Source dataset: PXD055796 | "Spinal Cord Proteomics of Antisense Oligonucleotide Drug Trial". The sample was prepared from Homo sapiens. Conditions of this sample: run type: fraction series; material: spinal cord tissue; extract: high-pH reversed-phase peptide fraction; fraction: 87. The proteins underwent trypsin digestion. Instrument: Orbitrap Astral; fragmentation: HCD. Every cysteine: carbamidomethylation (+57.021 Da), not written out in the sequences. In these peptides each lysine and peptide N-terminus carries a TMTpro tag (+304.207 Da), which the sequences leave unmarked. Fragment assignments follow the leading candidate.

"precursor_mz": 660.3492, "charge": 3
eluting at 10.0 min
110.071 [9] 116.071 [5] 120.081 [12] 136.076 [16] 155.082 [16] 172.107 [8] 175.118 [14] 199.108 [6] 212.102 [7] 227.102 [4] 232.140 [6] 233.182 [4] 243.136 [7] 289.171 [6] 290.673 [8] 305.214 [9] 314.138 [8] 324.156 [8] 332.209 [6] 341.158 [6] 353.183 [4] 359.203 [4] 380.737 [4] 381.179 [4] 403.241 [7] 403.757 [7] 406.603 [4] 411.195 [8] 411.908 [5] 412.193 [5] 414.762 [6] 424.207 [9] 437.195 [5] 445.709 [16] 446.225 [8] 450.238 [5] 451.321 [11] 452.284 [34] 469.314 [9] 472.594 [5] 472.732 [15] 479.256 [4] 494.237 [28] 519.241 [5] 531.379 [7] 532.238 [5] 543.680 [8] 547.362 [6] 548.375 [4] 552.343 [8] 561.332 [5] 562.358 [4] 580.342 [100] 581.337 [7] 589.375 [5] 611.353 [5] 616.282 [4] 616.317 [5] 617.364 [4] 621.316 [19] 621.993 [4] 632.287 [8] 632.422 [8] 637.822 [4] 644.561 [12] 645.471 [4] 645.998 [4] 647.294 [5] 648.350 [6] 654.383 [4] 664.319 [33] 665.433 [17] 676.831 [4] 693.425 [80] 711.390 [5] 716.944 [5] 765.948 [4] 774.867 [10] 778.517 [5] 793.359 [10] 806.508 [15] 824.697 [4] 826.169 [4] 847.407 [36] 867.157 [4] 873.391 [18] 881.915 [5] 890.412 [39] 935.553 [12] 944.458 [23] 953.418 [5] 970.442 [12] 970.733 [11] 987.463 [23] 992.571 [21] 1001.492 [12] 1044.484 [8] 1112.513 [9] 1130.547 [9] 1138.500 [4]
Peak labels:
ion	m/z
b2	580.342
b3	693.425
y8	890.412
b1	452.284
y6	664.319
y9++	494.237
y9	987.463
b6	992.571
y8-NH3	873.391
a3	665.433
int. GP	155.082
y8++	445.709
b4	806.508
y1	175.118
b5	935.553
y9-NH3	970.442
imm(F)	120.081
y7	793.359
cleaved tag	305.214
int. PPE	324.156
a2	552.343
y10	1044.484
int. LE	243.136
int. PE-CO	199.108
y2	232.140
y8-NH3++	437.195
a4	778.517
y6-NH3	647.294
int. PE	227.102
int. EGPP	381.179
Shortlist:
1. FQLLEGPPESMGR[Deamidated]GR - 90%
Modifications: citrullination on R13; Theoretical neutral mass: 1978.0267 Da; Error: -0.5 ppm; Explained intensity: 53%; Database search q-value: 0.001; Protein: Rab GDP dissociation inhibitor alpha (GDI1, P31150); Location: 56-70; Observed mass: 1978.026 Da; Stretches of unproven order: S10-R13